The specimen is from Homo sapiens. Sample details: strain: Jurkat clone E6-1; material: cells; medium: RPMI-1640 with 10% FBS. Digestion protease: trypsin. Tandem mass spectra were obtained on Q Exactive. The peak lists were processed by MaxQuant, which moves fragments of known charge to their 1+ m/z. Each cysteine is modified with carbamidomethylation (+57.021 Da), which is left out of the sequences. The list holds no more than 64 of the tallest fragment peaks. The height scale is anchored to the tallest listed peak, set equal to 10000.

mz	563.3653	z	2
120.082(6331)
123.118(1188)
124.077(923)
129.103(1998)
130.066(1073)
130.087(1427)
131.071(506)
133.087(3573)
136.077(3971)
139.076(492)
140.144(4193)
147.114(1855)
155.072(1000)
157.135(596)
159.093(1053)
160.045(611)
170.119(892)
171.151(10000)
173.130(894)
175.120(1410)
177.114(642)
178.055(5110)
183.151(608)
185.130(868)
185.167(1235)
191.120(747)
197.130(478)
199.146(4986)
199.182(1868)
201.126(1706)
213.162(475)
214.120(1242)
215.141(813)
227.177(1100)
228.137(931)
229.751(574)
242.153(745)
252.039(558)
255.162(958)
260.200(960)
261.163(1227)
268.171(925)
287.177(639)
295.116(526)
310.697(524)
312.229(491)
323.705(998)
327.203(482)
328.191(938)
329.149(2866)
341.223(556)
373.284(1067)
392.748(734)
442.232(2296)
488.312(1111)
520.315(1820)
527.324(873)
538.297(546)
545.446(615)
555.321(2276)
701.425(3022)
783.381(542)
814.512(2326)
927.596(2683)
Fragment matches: y1-H2O at 129.103, y1-NH3 at 130.087, y1 at 147.114, a2 at 171.151, b2 at 199.146, y2 at 260.200, b3 at 312.229, internal-LNV at 327.203, internal-VDL at 328.191, internal-NVD at 329.149, internal-ILN at 341.223, y3 at 373.284, internal-LNVD at 442.232, y4 at 488.312, y6 at 701.425, y7 at 814.512, y8 at 927.596
Top hit: VVILNVDLLK - 99%
Bond coverage: 7 of 9
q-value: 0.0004
Protein: Protein RRP5 homolog (PDCD11, Q14690)
Protein's organism: Homo sapiens
Observed mass: 1124.716 Da